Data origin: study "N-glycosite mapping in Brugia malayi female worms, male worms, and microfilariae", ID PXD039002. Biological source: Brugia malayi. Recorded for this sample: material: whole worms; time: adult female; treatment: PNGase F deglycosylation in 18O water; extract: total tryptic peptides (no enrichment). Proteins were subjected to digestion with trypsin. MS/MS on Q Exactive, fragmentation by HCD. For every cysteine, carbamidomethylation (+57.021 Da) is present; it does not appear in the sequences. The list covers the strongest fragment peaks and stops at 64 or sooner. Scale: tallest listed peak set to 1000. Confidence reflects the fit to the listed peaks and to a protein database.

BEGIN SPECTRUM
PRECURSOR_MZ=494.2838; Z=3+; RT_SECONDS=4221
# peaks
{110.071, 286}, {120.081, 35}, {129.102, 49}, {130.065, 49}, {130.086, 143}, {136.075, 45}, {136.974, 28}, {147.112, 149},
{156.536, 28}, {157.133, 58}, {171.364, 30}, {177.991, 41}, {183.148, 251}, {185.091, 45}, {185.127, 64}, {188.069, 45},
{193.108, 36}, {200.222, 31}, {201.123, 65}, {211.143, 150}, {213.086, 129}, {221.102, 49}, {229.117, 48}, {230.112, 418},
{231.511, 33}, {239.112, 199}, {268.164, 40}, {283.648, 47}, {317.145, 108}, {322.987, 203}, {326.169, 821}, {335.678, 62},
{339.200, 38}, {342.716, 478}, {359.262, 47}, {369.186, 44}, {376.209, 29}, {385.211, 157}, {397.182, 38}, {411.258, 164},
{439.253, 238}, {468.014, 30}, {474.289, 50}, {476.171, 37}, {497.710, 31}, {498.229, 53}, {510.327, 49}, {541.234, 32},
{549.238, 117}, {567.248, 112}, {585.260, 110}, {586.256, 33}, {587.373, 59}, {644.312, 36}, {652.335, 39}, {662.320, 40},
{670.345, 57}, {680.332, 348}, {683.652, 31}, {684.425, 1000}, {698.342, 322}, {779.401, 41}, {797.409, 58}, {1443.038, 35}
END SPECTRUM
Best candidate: GTTHTSIVPLDLVK - 0.99
Precursor error: -0.1 ppm
Bonds covered: 9 of 13
Source protein: Phosphate carrier protein, mitochondrial (Bm13762, A0A0H5SBT6)
Precursor neutral mass: 1479.830 Da
Peak assignments: y6 (684.425); int(PLD) (326.169); y6 2+ (342.716); b7-H2O (680.332); b7 (698.342); H immonium (110.071); int(PL-CO) (183.148); int(PLDL) (439.253); int(TH) (239.112); int(PL) (211.143); y1 (147.112); y1-NH3 (130.086); b6-H2O (567.248); b6 (585.260); int(SI) (201.123); y5 (587.373); b8 (797.409); a7 (670.345); b5 (498.229); y4 (474.289); int(TH-H2O) (221.102); y1-H2O (129.102); int(LD) (229.117); y3 (359.262); a4 (369.186); b8-H2O (779.401); b4 (397.182)